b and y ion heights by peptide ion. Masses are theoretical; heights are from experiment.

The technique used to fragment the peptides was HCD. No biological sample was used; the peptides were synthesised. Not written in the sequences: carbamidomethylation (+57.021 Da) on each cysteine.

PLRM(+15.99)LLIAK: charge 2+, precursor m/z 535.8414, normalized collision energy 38
147.113 100 y1+
211.144 5 b2+
218.150 61 y2+
314.186 30 b5++
331.234 10 y3+
367.245 10 b3+
370.728 11 b6++
514.281 6 b4+
627.365 25 b5+
740.449 55 b6+
853.533 13 b7+

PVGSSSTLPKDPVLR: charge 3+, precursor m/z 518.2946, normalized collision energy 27
175.119 4 y1+
197.128 14 b2+
254.150 2 b3+
341.182 3 b4+
412.753 14 y7++
484.324 18 y4+
515.246 3 b6+
535.280 6 b11++
599.351 4 y5+
616.294 4 b7+
650.367 4 y12++
678.878 100 y13++
728.412 31 y14++
824.499 16 y7+

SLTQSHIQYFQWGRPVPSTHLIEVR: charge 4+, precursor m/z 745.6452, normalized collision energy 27
175.119 16 y1+
201.123 49 b2+
274.187 65 y2+
383.732 63 y6++
403.230 21 y3+
448.235 10 b8++
516.314 92 y4+
526.298 20 y9++
529.767 20 b9++
629.398 91 y5+
654.321 13 b6+
730.920 11 y13++
738.392 39 y18+++
738.708 14 b19+++
760.370 9 b12++
766.457 18 y6+
767.405 22 b7+
776.087 14 y19+++
784.394 57 b20+++
821.773 35 y20+++
822.089 78 b21+++
823.960 42 y14++
850.784 53 y21+++
887.989 21 y15++
893.470 23 y22+++
895.463 13 b8+
902.798 22 b23+++
927.152 100 y23+++
961.523 29 y16++
964.992 29 b16++
1043.055 22 y17++
1051.589 14 y9+
1057.034 17 b18++
1058.526 31 b9+
1107.084 20 y18++
1107.558 89 b19++
1163.626 12 y19++

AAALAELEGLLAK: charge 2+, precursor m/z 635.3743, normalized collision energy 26
143.081 20 b2+
147.113 8 y1+
214.119 67 b3+
218.150 12 y2+
327.203 39 b4+
331.234 13 y3+
398.240 23 b5+
436.758 1 y8++
444.318 5 y4+
472.277 3 y9++
501.340 23 y5+
527.282 14 b6+
528.819 11 y10++
564.337 11 y11++
599.856 2 y12++
630.382 29 y6+
640.366 8 b7+
743.466 32 y7+
769.409 5 b8+
826.430 4 b9+
872.509 59 y8+
939.515 5 b10+
943.546 100 y9+
1052.599 2 b11+
1056.630 20 y10+
1123.636 1 b12+
1127.667 12 y11+

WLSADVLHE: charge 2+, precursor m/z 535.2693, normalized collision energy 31
148.060 2 y1+
285.119 85 y2+
300.171 20 b2+
387.203 5 b3+
398.203 26 y3+
497.272 12 y4+
612.299 11 y5+
683.336 16 y6+
770.368 100 y7+
883.452 29 y8+